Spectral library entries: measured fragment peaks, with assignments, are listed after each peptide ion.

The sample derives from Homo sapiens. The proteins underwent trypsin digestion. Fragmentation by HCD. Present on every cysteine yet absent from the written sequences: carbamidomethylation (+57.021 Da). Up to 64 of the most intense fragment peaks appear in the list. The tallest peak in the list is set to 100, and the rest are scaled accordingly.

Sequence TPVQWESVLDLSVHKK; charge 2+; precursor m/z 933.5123
129.103	8	y1-H2O+
136.076	5	?
171.113	8	a2+
189.091	9	?
199.108	9	b2+
224.128	12	?
225.112	59	?
242.139	8	?
251.151	14	?
256.100	5	?
266.161	8	?
274.111	5	?
285.115	20	?
292.129	7	?
298.176	8	b3+
302.142	78	?
320.153	8	?
325.188	5	internal-PVQ
412.266	18	y3+
426.234	18	b4+
436.231	4	?
521.228	8	?
562.314	100	?
576.947	8	?
577.283	4	?
612.314	8	b5+
614.640	12	?
614.975	9	?
615.314	8	?
668.015	8	?
668.303	14	?
668.681	5	?
711.455	12	y6+
776.424	8	?
777.414	5	?
781.383	9	?
787.879	4	?
796.385	26	?
826.479	11	y7+
865.423	10	?
883.488	9	?
909.450	5	b8-H2O+
919.451	8	?
919.960	25	?
921.458	42	?
925.000	10	parent-NH3++
928.461	9	?
939.562	14	y8+
947.547	8	?
1014.510	8	?
1038.652	5	?
1082.039	32	?
1108.571	8	?
1125.662	20	y10+
1126.671	21	y10+ isotope
1156.536	18	?
1252.619	12	?
1254.694	23	y11+
1269.632	8	?
1376.689	4	?
1406.679	9	?
1440.786	28	y12+
1568.828	9	?
1591.768	12	?
Certainty: 99%

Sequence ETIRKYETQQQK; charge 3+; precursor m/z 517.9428
129.101	85	y1-H2O+
130.086	30	y1-NH3+
136.075	51	Imm-Y
140.070	16	?
147.112	32	y1+
185.091	16	?
195.111	8	?
203.101	11	a2+
213.086	15	b2-H2O+
230.112	12	internal-TQ
231.096	7	b2+
240.096	8	?
240.133	16	?
257.122	9	internal-QQ
257.160	9	y2-H2O+
258.143	15	y2-NH3+
275.169	7	y2+
285.201	8	internal-RK
373.219	22	?
378.211	18	?
382.224	10	?
385.218	11	y3-H2O+
386.200	15	y3-NH3+
387.215	24	b6-H2O++
396.223	8	b6++
437.741	8	?
451.738	14	b7-H2O++
474.928	10	y11+++
482.269	18	b4-H2O+
493.257	10	?
499.294	9	?
500.267	6	?
500.588	6	?
502.261	7	b8-H2O++
505.933	24	?
506.263	34	?
510.774	9	?
511.936	100	parent-H2O+++
514.260	8	y4-NH3+
531.285	9	y4+
548.775	7	?
557.782	6	?
566.291	14	b9-H2O++
574.800	12	?
583.808	8	?
604.818	6	y9++
610.363	14	b5-H2O+
621.309	8	?
621.806	11	?
628.374	11	b5+
630.318	13	b10-H2O++
632.333	35	y5+
638.830	6	?
639.330	9	b10++
647.841	8	?
661.361	21	y10++
686.340	6	?
694.351	7	b11-H2O++
694.846	8	b11-NH3++
703.358	12	b11++
711.883	18	y11++
721.396	8	?
743.363	6	y6-H2O+
761.376	18	y6+
Certainty: 99%